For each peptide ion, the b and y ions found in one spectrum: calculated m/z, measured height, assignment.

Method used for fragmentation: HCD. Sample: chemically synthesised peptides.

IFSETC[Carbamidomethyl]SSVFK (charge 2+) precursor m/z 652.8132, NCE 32
147.1128 230 y1
261.1598 370 b2
294.1812 220 y2
348.1918 50 b3
393.2496 50 y3
480.2816 140 y4
567.3137 160 y5
596.2712 40 y10^2+
727.3444 150 y6
828.3920 250 y7
957.4346 140 y8
1044.4667 999 y9
1191.5350 210 y10

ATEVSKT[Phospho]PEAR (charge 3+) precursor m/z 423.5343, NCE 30
173.0921 280 b2
175.1190 200 y1
236.6293 140 y4^2+
246.1561 360 y2
302.1347 30 b3
375.1987 70 y3
391.1838 140 y6^2+
434.6999 609 y7^2+
472.2514 999 y4
484.2341 320 y8^2+
548.7554 120 y9^2+
599.2792 60 y10^2+
653.2654 70 y5
781.3604 40 y6
868.3924 140 y7

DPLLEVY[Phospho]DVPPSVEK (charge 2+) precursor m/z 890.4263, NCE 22
147.1128 80 y1
276.1554 60 y2
326.1711 220 b3
439.2551 230 b4
559.3086 70 y5
568.2977 210 b5
656.3614 999 y6
667.3661 170 b6
727.8444 90 y12^2+
784.3864 60 y13^2+
832.9128 60 y14^2+
870.4567 90 y8
910.3958 90 b7
1025.4227 170 b8
1113.4863 250 y9
1124.4911 729 b9
1212.5548 170 y10
1341.5974 130 y11
1454.6814 70 y12